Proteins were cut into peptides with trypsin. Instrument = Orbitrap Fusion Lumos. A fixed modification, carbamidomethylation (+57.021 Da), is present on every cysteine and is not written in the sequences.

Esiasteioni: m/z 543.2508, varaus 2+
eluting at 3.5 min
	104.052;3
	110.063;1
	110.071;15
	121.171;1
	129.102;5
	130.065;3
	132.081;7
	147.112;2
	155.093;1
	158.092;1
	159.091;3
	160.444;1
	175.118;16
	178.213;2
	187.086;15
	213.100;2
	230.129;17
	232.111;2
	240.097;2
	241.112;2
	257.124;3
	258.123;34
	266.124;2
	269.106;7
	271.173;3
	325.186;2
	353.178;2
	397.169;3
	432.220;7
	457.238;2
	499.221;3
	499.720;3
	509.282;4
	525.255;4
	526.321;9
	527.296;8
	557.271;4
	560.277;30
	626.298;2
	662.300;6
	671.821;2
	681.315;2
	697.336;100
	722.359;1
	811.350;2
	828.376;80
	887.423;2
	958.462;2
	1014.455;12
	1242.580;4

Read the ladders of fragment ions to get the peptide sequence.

The precursor has m/z 543.2508 and charge 2+, which gives a neutral mass of 1084.487 Da.

Stepping through the y ions from the C-terminus, beginning from water plus a proton (19.018):
y1 175.118: +156.100 = R
y3 432.220: +257.102 = maybe A + W, or C(+57.02) + P, or E + Q; order not shown
y4 560.277: +128.057 = Q
y5 697.336: +137.059 = H
y6 828.376: +131.040 = M
y7 1014.455: +186.079 = W
Remaining mass between the last y ion and MH+: 71.04 = A

Reading, N- to C-terminus: AWMHQ{257.102}R (unresolved stretches are given as masses).

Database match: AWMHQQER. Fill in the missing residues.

QE weighs 257.101, for the gap of 257.102.
Whole peptide: calculated 1084.487 Da, measured 1084.487.

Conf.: almost certain, 99%
Explained peaks: 175.118 [y1], 432.220 [y3], 560.277 [y4], 697.336 [y5], 828.376 [y6], 1014.455 [y7], 258.123 [b2], 158.092 [y1-NH3], 811.350 [y6-NH3], 499.221 [y7-NH3++], 230.129 [a2], 241.112 [internal-MH-CO], 257.124 [internal-QQ], 266.124 [internal-HQ], 269.106 [internal-MH], 104.052 [imm(M)], 110.071 [imm(H)], 159.091 [imm(W)], 499.720 [y7-NH3++ iso1]